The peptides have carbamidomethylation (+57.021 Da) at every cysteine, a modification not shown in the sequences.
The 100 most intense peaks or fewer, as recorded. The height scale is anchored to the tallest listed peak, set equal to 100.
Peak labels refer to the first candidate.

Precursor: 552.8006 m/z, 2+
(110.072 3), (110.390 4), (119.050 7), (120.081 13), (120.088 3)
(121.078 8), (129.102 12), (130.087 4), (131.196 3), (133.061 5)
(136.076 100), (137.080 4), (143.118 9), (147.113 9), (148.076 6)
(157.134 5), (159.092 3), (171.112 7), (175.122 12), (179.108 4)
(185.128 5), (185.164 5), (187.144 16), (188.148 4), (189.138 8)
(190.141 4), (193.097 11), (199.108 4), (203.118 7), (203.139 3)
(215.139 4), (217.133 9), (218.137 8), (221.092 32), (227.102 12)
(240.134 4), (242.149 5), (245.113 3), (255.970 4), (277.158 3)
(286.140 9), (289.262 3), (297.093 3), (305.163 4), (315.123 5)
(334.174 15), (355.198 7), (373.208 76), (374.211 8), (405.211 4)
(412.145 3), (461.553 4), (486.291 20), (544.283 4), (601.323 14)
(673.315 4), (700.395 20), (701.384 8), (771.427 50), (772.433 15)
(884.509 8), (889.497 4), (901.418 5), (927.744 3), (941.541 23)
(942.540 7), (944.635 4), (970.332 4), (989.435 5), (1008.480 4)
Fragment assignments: Y immonium = 136.08, y3 = 373.21, y7 = 771.43, b2 = 221.09, y9 = 941.54, y6 = 700.40, y4 = 486.29, y7 M+1 = 772.43, b3 = 334.17, y5 = 601.32, y1-H2O = 129.10, int. PE = 227.10, a2 = 193.10, int. AVD = 286.14, int. GI-CO = 143.12, y1 = 147.11, y8 = 884.51, y3 M+1 = 374.21, y9 M+1 = 942.54, y3-H2O = 355.20, int. GI = 171.11, int. IA = 185.13, int. IA-CO = 157.13, int. GIA = 242.15, y1-NH3 = 130.09, Y immonium M+1 = 137.08, int. PE-CO = 199.11, p-NH3^2 = 544.28, b4 = 405.21
Best hit: YGIAVDLPEK
Estimated confidence: secure, 99%
Other candidates: n/a
PTMs: none
Chemical formula: C51H81N11O16
Calculated monoisotopic mass: 1103.5863 Da
Error: +0.3 ppm
Precursor neutral mass: 1103.587 Da
Residues the ladder does not order: P8-E9

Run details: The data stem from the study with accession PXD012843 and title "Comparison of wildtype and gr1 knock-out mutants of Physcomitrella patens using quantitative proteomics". The sample under study is from Physcomitrium patens. Conditions of this sample: material: protonema; treatment: high light; time: 1 h; mixed genotypes: wild type background (plastid roGFP2 sensor line) and gr1 knockout. The sample was digested using trypsin. The measurements used Q Exactive as the mass spectrometer and HCD for fragmentation.